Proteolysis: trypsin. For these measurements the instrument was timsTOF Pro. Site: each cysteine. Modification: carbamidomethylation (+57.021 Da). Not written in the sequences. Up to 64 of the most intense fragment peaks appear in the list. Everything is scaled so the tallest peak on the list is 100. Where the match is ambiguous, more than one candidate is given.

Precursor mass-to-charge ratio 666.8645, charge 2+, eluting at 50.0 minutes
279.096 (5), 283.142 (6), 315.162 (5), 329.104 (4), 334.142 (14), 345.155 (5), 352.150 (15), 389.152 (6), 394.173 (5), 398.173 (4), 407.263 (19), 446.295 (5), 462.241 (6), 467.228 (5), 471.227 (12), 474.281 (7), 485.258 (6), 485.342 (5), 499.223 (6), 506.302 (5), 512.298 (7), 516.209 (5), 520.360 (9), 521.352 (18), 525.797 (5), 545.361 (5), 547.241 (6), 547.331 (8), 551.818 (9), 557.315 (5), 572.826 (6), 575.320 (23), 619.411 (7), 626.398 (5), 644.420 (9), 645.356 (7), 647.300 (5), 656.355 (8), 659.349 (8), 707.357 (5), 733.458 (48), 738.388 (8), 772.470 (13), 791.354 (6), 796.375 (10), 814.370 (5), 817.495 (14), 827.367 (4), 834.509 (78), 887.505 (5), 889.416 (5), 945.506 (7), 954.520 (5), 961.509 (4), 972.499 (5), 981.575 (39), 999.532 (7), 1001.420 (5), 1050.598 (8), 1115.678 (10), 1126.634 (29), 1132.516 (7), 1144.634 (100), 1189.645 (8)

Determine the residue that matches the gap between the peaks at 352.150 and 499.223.
It works out to 147.073, which fits phenylalanine (F) (residue mass 147.068).

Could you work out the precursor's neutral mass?
In daltons, 1331.714, from (m/z − 1.00728) × 2.

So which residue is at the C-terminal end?
K = lysine.

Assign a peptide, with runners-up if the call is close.
TSYFTNVLFLK - 0.99

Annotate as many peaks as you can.
y3+ at 407.26; y5+ at 619.41; y6+ at 733.46; y7+ at 834.51; y8+ at 981.58; y9+ at 1144.63; y9++ at 572.83; b3+ at 352.15; b4+ at 499.22; y7-NH3+ at 817.50; y9-H2O+ at 1126.63; b3-H2O+ at 334.14; int. SYF at 398.17

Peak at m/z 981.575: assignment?
Peak m/z 981.575 -> y8+: the last 8 residues (FTNVLFLK), charge 1+.

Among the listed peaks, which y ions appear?
y3, y5, y6, y7, y8 and y9.

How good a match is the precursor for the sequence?
The calculated m/z equals 666.8635; accordingly, the error equals +1.4 ppm.

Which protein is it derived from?
Conserved hypothetical membrane protein (Fjoh_2450, A5FH48), residues 31 to 41.